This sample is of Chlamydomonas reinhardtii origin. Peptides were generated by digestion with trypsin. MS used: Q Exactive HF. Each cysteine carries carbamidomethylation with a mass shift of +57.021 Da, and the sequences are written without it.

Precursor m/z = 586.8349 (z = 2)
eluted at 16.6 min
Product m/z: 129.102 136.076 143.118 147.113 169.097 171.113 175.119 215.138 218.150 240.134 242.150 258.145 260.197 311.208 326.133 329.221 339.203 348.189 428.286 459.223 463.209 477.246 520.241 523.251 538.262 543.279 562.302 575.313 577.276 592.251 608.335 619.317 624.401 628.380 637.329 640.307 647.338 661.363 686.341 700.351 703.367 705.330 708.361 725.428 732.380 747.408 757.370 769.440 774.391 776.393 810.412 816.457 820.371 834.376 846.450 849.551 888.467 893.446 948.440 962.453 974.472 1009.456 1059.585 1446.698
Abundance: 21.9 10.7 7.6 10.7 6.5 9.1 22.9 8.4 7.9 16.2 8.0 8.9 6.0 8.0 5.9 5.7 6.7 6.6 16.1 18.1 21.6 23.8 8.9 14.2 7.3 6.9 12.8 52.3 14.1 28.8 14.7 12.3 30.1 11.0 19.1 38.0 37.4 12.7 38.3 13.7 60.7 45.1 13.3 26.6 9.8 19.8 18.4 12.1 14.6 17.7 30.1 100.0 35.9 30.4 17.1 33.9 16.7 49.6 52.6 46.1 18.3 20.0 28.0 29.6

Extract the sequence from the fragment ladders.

From precursor m/z 586.8349 and charge 2+, the neutral mass comes to 1171.655 Da.

y ladder (C-terminus first), start = water + proton (19.018):
y1 147.113: +128.095 = K
y3 348.189: +201.076 = tentatively N + S, order unknown
y5 575.313: +227.124 = tentatively A + R, or L/I + N, or Q + V, order unknown
y6 703.367: +128.054 = Q
y7 816.457: +113.090 = L/I
y? 1059.585: +243.128 = tentatively D + K, or R + S, order unknown
The last y ion falls 113.08 short of MH+, which corresponds to L/I

b series (read from the N-terminus; start 1.007, a proton):
b2 171.113: +170.106 = tentatively A + V, or G + L/I, order unknown
b3 258.145: +87.032 = S

The complement of y 1059.585 lies 57.03 from b 171.113: G
The complement of y 816.457 lies 99.07 from b 258.145: V

Combined: LGSVLQ[227.124 Da][201.076 Da]K. These steps give only the mass of each gap. Read L as L or I.

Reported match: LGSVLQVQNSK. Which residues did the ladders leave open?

VQ weighs 227.127, for the gap of 227.124.
NS weighs 201.075, for the gap of 201.076.
Calculated mass 1171.656 Da; observed 1171.655 Da.

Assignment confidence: 99%
Labelled peaks: 129.10 y1-18, 143.12 a2, 147.11 y1, 171.11 b2, 240.13 b3-18, 258.15 b3, 339.20 b4-18, 348.19 y3, 459.22 y4-17, 575.31 y5, 686.34 y6-17, 703.37 y6, 816.46 y7, 1059.59 y10